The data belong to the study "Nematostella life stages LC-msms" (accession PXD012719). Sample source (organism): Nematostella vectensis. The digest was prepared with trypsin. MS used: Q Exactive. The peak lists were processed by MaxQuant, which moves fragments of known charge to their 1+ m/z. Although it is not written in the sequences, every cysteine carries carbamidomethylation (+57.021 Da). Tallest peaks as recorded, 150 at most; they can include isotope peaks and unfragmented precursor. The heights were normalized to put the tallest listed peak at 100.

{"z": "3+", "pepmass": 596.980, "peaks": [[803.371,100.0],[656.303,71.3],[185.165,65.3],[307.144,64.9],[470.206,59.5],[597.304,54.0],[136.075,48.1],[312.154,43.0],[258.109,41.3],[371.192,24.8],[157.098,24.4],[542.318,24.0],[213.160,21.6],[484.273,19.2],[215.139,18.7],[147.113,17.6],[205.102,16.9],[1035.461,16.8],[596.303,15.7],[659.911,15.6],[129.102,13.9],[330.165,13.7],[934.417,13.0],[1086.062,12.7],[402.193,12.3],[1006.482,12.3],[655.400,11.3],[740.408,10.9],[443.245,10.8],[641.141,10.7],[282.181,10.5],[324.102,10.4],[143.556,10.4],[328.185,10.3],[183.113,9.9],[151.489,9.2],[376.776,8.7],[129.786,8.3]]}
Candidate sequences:
1. IVLDTLVTMFSVYCK, high, 99%
Elemental formula: C82H133N17O23S2 | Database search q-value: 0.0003 | Source protein: Phenylalanine--tRNA ligase beta subunit (NEMVEDRAFT_v1g188942, A7SEN4) | Taxon: Nematostella vectensis | Measured neutral mass: 1787.918 Da | Stretches of unproven order: I1-V2, L3-T5, S11-V12
Annotation: y1-H2O 129.102, Y immonium 136.075, y1 147.113, a2 185.165, b2 213.160, int(TL) 215.139, y2 307.144, int(LDT-H2O) 312.154, int(YC) 324.102, int(VLD) 328.185, int(LDT) 330.165, y6^2+ 402.193, y3 470.206, b5 542.318, b6 655.400, y5 656.303, y6 803.371, y7 934.417, y8 1035.461